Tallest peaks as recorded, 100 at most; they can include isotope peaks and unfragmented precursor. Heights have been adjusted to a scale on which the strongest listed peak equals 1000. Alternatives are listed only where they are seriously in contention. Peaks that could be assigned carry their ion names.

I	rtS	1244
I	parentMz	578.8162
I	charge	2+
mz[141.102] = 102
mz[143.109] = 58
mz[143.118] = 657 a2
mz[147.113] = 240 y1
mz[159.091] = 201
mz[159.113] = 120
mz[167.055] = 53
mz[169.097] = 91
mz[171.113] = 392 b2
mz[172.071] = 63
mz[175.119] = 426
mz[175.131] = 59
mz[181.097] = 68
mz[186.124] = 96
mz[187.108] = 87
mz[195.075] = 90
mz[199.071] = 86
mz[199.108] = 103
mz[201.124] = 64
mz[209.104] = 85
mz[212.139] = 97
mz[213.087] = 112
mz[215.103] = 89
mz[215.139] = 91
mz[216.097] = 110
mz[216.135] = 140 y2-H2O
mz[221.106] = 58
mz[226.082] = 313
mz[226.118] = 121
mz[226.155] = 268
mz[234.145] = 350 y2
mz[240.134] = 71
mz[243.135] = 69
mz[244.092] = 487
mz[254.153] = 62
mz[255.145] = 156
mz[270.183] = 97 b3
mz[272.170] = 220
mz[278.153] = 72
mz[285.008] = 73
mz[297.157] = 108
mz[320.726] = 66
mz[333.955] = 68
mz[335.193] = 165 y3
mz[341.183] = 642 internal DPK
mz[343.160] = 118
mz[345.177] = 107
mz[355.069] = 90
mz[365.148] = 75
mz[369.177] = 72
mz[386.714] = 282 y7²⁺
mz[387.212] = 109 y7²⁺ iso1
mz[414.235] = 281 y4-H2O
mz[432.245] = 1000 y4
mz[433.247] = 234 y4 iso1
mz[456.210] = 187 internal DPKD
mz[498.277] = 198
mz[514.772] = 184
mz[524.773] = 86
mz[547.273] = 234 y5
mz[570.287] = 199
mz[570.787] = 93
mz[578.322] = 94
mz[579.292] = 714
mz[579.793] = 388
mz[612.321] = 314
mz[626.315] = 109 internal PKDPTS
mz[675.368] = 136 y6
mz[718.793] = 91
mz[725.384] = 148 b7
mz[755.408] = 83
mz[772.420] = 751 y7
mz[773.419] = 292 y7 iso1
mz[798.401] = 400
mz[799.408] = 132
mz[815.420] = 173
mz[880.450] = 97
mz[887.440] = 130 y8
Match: GLVDPKDPTSK
How sure: confident
Other possibilities: none found
Mods: none
Molecular formula: C50H85N13O18
Calculated mass: 1155.6136 Da
Precursor error: +3.7 ppm
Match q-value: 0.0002
Precursor neutral mass: 1155.618 Da
Termini: one end was not made by the enzyme
Residues whose order the peaks leave open: G1-L2

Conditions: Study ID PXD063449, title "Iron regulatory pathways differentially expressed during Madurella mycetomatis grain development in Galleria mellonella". Derived from Madurella mycetomatis. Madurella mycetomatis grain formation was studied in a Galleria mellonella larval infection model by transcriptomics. Experimental condition: strain: MM55; material: mycelia; treatment: iron limitation; time: 7 days; medium: iron-deplete yeast nitrogen base with glucose and glutamine, pH 6.5; extract: SDS lysate, FASP tryptic digest. The digest was prepared with trypsin. Fragment spectra were generated by HCD and measured on Q Exactive.